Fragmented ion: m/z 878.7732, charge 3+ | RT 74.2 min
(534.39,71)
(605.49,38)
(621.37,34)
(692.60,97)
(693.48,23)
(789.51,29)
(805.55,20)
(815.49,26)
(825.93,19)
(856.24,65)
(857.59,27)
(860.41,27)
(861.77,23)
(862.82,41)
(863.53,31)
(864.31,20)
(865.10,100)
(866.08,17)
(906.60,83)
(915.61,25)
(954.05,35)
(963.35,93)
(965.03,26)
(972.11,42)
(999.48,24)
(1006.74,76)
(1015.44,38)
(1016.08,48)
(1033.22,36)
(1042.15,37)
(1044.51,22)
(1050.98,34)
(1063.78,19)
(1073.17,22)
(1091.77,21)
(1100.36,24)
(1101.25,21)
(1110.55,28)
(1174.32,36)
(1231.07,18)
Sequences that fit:
- SGLFTNTEPHSITEDVTISAVM[+15.9949]LR (90%)
Modified residues: oxidation on M22
Elemental formula: C113H184N30O40S
Theoretical neutral mass: 2633.3007 Da
Intensity explained: 43%
Cleavages seen: 8 of 23
Protein match: Nuclear pore complex protein Nup107 (NUP107, P57740)
Location: 119-142
Protein's organism: Homo sapiens
Interpreted peaks:
534.39 y4
605.49 y5
692.60 y6
805.55 y7
815.49 b15^2+
865.10 b16^2+
906.60 y8
915.61 b17^2+
972.11 b18^2+
1015.44 b19^2+
1050.98 b20^2+
1091.77 b21-H2O^2+
1174.32 b22^2+
1231.07 b23^2+

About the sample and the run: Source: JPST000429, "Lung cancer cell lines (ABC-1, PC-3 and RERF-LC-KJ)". Sample: Homo sapiens. Experimental condition: strain: PC-3; material: cells; health: lung adenocarcinoma. The peptides result from digestion with trypsin. Fragmentation: CID; instrument: LTQ Orbitrap. MS2 resolution: low (0.5 m/z tolerance).